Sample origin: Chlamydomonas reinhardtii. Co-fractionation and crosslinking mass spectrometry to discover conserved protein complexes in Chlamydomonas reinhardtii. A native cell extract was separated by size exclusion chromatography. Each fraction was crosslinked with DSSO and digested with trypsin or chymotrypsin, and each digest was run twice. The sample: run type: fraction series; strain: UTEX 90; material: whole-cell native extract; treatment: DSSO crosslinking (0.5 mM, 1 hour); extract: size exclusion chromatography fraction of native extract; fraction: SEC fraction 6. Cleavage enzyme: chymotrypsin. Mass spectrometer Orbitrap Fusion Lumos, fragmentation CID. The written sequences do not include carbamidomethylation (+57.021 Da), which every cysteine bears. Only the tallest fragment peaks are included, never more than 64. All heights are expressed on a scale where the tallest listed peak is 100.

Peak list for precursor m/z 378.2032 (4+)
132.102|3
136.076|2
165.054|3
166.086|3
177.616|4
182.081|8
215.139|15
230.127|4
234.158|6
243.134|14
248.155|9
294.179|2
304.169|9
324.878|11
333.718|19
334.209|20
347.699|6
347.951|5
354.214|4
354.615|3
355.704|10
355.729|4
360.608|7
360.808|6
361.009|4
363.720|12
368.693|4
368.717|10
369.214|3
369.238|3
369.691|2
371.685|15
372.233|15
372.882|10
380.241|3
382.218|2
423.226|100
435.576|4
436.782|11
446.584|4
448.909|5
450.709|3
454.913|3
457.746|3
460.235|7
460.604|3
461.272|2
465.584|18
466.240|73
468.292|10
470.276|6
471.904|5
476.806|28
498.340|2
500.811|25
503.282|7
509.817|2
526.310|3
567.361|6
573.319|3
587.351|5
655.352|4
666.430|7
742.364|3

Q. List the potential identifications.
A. LEARGGALPADRHF
How sure: high, 99%
Other possibilities: n/a

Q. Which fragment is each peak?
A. y12+++ (423.23), y13+++ (466.24), y6++ (371.69), a2 (215.14), b2 (243.13), b4 (470.28), b13+++ (448.91), b7 (655.35), y3++ (230.13), y6 (742.36), y1 (166.09)

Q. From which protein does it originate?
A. Uncharacterized protein (CHLRE_10g452450v5, A0A2K3DB95), residues 303 to 316.

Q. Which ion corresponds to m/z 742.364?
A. Peak at m/z 742.364, assigned y6: the last 6 residues (PADRHF), charge 1+.

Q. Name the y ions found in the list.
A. y1, y3, y6, y12 and y13.

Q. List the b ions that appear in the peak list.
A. b2, b4, b7 and b13.